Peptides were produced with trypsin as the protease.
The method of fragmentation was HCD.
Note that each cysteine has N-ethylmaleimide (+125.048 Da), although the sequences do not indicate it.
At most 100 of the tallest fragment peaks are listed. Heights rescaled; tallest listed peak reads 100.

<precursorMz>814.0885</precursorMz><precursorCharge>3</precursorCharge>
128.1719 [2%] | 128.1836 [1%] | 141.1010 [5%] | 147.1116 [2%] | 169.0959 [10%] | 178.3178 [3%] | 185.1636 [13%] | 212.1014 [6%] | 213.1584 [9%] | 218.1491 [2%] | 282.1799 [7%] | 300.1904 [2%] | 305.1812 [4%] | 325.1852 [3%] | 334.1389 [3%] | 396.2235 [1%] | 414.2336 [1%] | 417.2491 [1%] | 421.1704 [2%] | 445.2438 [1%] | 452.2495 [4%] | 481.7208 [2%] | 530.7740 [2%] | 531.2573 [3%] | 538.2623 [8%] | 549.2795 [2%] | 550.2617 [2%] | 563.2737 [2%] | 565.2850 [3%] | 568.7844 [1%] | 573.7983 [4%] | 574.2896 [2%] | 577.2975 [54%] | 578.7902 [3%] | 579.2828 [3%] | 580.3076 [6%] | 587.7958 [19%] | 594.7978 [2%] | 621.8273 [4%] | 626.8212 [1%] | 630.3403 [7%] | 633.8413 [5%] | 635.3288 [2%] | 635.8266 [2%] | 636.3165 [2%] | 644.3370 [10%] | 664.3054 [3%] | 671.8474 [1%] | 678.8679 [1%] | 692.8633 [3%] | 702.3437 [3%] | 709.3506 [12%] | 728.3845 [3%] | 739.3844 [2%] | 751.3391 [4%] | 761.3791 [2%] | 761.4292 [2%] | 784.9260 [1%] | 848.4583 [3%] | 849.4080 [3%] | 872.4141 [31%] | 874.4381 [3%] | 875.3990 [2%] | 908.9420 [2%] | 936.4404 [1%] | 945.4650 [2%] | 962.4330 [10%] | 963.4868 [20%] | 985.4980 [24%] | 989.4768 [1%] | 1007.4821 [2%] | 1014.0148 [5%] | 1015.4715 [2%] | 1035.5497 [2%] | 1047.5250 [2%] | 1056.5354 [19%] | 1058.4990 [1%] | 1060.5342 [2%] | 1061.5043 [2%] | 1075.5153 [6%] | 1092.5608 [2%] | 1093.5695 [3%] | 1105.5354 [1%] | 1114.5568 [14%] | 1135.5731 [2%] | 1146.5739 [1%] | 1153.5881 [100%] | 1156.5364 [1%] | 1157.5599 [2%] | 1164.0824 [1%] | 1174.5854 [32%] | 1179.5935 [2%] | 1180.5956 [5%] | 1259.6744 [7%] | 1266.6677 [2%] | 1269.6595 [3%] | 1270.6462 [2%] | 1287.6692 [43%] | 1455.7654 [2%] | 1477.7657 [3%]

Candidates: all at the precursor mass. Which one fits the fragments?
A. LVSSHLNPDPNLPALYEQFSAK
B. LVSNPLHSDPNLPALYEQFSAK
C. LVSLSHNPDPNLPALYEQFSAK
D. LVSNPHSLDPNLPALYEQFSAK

B fits best.

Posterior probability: 99%
Identified fragments: 141.1010 [int. PA-28]; 147.1116 [y1]; 169.0959 [int. PA]; 185.1636 [a2]; 212.1014 [int. NP]; 213.1584 [b2]; 218.1491 [y2]; 282.1799 [b3-18]; 300.1904 [b3]; 305.1812 [y3]; 325.1852 [int. NPL]; 396.2235 [b4-18]; 414.2336 [b4]; 421.1704 [int. YEQ]; 445.2438 [int. PALY]; 452.2495 [y4]; 530.7740 [b10^2]; 550.2617 [int. PLHSD]; 568.7844 [y10-17^2]; 574.2896 [int. PALYE]; 577.2975 [y10^2]; 578.7902 [b11-18^2]; 579.2828 [b11-17^2]; 580.3076 [y5]; 587.7958 [b11^2]; 633.8413 [y11^2]; 635.3288 [b12-18^2]; 635.8266 [b12-17^2]; 644.3370 [b12^2]; 692.8633 [b13^2]; 702.3437 [int. PALYEQ]; 709.3506 [y6]; 728.3845 [b14^2]; 739.3844 [y13^2]; 761.4292 [b7]; 784.9260 [b15^2]; 848.4583 [b8]; 872.4141 [y7]; 908.9420 [y16^2]; 963.4868 [b9]; 985.4980 [y8]; 1014.0148 [y18^2]; 1056.5354 [y9]; 1060.5342 [b10]; 1105.5354 [y20-18^2]; 1114.5568 [y20^2]; 1135.5731 [y10-18]; 1153.5881 [y10]; 1157.5599 [b11-17]; 1164.0824 [y21^2]; 1174.5854 [b11]; 1259.6744 [a12]; 1266.6677 [y11]; 1269.6595 [b12-18]; 1270.6462 [b12-17]; 1287.6692 [b12]; 1455.7654 [b14]; 1477.7657 [y13]